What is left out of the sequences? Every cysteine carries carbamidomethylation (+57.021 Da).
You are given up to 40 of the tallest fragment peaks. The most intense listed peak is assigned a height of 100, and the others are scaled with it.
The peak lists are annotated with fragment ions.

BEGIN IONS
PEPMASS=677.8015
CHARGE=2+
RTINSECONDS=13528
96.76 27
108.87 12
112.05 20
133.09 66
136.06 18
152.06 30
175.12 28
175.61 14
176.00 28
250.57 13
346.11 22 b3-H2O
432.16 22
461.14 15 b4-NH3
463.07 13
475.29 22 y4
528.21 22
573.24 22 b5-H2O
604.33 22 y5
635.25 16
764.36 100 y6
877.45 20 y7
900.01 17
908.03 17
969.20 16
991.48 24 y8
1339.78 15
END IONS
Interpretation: ESM[+15.9949]NICETNLK, firm
Mods: oxidation on M3
Elemental formula: C53H91N15O22S2
Theoretical neutral mass: 1353.5905 Da
Mass error: -1.5 ppm
Explained intensity: 39%
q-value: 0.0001
Measured neutral mass: 1353.588 Da

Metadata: Species: Trichoplax sp. H2. Conditions of this sample: material: whole animals. Proteolytic enzyme: trypsin. Fragmentation by HCD; spectra measured on Q Exactive.